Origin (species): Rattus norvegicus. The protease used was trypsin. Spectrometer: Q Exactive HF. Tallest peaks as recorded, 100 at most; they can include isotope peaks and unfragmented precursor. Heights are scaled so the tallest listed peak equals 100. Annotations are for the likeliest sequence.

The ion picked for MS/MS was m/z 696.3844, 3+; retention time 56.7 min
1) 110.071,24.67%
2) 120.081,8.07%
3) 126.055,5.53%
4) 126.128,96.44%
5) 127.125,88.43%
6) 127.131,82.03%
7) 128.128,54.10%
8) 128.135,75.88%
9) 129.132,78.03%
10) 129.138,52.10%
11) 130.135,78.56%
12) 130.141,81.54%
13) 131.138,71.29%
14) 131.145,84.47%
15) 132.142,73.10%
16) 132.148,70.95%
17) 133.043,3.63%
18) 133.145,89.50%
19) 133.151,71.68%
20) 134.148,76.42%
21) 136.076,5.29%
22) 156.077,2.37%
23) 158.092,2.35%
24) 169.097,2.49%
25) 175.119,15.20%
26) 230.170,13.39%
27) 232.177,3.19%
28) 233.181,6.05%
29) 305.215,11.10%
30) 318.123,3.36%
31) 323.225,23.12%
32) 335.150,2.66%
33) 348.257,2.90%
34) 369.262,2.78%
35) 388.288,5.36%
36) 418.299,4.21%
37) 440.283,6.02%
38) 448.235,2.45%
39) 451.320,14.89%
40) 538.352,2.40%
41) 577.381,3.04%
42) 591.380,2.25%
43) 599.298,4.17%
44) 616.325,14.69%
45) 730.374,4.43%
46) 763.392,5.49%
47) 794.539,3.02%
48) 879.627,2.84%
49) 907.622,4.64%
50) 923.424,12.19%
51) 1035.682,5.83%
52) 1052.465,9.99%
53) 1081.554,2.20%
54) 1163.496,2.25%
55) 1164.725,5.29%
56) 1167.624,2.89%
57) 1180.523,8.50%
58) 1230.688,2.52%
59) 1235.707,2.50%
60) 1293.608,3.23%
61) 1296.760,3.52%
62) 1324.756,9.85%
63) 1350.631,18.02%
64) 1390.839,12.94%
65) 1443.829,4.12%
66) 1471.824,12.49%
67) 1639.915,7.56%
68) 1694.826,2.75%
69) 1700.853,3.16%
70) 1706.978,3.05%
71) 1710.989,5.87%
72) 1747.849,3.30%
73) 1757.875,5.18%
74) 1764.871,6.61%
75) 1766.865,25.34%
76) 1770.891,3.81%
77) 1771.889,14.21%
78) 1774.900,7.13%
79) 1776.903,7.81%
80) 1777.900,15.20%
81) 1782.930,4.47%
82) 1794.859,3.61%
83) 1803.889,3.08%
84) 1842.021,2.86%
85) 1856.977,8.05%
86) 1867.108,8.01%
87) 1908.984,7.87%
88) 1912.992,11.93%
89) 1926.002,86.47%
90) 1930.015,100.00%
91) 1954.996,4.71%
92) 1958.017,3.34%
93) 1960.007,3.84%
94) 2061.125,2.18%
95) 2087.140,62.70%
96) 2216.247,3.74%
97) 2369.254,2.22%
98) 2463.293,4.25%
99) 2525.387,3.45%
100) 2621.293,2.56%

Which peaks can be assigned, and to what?
imm F at 120.081; reporter ion at 126.128; reporter ion at 127.125; reporter ion at 127.131; reporter ion at 128.128; reporter ion at 128.135; reporter ion at 129.132; reporter ion at 129.138; reporter ion at 130.135; reporter ion at 130.141; reporter ion at 131.138; reporter ion at 131.145; reporter ion at 132.142; reporter ion at 132.148; imm C(cam) at 133.043; reporter ion at 133.145; reporter ion at 133.151; reporter ion at 134.148; y_1-NH3 at 158.092; y_1 at 175.119; whole tag at 305.215; y_2-NH3 at 318.123; y_2 at 335.150; b_1++ at 369.262; y_3 at 448.235; y_5-NH3 at 599.298; y_5 at 616.325; y_6 at 763.392; b_2 at 794.539; a_3 at 879.627; b_3 at 907.622; y_7 at 923.424; b_4 at 1035.682; y_8 at 1052.465; y_9-NH3 at 1163.496; b_5 at 1164.725; y_9 at 1180.523; y_10 at 1293.608; a_6 at 1296.760; b_6 at 1324.756; y_11 at 1350.631; a_7 at 1443.829; b_7 at 1471.824; b_9 at 1639.915; prec at 2087.140

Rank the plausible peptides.
(+304.21)-K(+304.21)GLQEC(+57.02)FPAIC(+57.02)R
Confidence in the match: confident, 99%
Runners-up: none close

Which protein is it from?
WD repeat-containing protein 7 (Wdr7, Q9ERH3), residues 1342 to 1353.

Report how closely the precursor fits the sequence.
m/z calculated: 696.3844. Resulting error: 0.0 ppm.